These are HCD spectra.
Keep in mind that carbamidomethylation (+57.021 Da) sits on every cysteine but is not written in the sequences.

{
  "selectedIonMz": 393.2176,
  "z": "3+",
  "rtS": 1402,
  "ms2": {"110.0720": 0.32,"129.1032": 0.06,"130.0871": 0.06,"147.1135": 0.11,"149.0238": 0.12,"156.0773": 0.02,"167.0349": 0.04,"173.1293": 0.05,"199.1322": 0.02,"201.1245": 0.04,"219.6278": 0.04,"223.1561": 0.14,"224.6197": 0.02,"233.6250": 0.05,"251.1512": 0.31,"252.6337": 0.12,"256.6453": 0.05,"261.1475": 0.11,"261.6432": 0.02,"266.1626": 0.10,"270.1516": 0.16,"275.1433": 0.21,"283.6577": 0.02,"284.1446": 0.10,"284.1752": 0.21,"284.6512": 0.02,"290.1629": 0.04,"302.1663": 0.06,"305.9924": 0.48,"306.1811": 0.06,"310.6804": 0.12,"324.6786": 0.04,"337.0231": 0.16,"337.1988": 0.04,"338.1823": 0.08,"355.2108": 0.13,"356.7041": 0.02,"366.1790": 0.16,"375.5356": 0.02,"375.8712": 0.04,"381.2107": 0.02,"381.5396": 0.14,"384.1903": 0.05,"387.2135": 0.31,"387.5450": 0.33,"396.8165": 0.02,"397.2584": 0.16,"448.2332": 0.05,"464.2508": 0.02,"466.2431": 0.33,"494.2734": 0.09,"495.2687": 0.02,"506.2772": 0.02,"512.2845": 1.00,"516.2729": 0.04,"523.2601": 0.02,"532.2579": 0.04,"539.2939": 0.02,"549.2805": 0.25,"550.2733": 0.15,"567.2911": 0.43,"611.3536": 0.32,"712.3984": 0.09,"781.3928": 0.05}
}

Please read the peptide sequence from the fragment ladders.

The 3+ precursor ion, m/z 393.2176, has neutral mass 1176.631 Da.

y series, read from the C-terminus, starting from water plus a proton (19.018):
y1 147.1135: +128.0957 = K
y2 284.1752: +137.0617 = H
y3 397.2584: +113.0832 = L/I
y4 512.2845: +115.0261 = D
y5 611.3536: +99.0691 = V
y6 712.3984: +101.0448 = T
What is left from the last y ion to MH+: 465.24 = an unread stretch

b-ion ladder, read starting at the N-terminus, from a single proton (1.007):
b2 251.1512: +250.1439 = a gap, perhaps H + L/I
b3 338.1823: +87.0311 = S
b4 466.2431: +128.0608 = Q
b5 567.2911: +101.0480 = T
b7 781.3928: +214.1017 = a gap, perhaps D + V
From the last b ion up to MH+ less water: 378.23 = an unread stretch

Reading, N- to C-terminus: <gap 250.1439>SQTVDLHK (unresolved stretches are given as masses). Each L may be isoleucine.

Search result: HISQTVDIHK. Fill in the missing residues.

250.1439: HI, 250.143 by calculation
Its calculated mass is 1176.625 Da, and the precursor gives 1176.631.

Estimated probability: 99%
Ions assigned:
* 147.1135 = y1
* 284.1752 = y2
* 397.2584 = y3
* 199.1322 = y3++
* 512.2845 = y4
* 256.6453 = y4++
* 611.3536 = y5
* 306.1811 = y5++
* 712.3984 = y6
* 356.7041 = y6++
* 464.2508 = y8++
* 251.1512 = b2
* 338.1823 = b3
* 466.2431 = b4
* 233.6250 = b4++
* 567.2911 = b5
* 781.3928 = b7
* 516.2729 = b9++
* 129.1032 = y1-H2O
* 130.0871 = y1-NH3
* 266.1626 = y2-H2O
* 494.2734 = y4-H2O
* 448.2332 = b4-H2O
* 224.6197 = b4-H2O++
* 549.2805 = b5-H2O
* 275.1433 = b5-H2O++
* 324.6786 = b6-H2O++
* 223.1561 = a2
* 539.2939 = a5
* 387.2135 = prec-H2O+++
* 387.5450 = prec-NH3+++
* 173.1293 = internal IS-CO
* 201.1245 = internal IS
* 366.1790 = internal DIH
* 110.0720 = Imm-H